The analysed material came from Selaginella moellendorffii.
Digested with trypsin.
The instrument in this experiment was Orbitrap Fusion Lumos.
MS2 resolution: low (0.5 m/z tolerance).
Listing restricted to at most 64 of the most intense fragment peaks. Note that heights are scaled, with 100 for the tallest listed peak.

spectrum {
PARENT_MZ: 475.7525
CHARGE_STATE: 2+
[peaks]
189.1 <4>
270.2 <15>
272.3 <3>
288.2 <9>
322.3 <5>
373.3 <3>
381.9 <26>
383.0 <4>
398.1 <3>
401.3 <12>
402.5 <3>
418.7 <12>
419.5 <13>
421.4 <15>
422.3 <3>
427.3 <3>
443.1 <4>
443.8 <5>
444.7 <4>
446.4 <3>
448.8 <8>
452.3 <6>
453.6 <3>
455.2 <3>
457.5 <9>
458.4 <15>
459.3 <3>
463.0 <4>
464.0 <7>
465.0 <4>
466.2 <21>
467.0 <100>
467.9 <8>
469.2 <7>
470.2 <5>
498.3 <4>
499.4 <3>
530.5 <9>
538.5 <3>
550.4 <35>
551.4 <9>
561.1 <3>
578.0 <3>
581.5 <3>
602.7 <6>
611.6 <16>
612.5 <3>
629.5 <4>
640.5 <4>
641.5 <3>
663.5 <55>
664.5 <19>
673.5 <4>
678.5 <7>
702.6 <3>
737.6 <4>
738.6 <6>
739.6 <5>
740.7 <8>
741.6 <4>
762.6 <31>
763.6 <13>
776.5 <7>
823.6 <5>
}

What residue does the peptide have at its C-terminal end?
Arginine, written R.

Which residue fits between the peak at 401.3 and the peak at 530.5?
The separation is 129.2, consistent with glutamate (E) at residue mass 129.0.

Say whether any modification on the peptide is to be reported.
Yes. To be listed: oxidation on M7.

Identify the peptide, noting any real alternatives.
1. STVLEVM(+15.99)R	very strong, 99%

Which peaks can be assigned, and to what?
270.2 → b3-H2O+
288.2 → b3+
322.3 → y2+
381.9 → y6++
401.3 → b4+
402.5 → b4+ 13C
421.4 → y3+
422.3 → y3+ 13C
467.0 → prec-H2O++
530.5 → b5+
550.4 → y4+
551.4 → y4+ 13C
629.5 → b6+
663.5 → y5+
664.5 → y5+ 13C
762.6 → y6+
763.6 → y6+ 13C
776.5 → b7+

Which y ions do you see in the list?
y2, y3, y4, y5 and y6.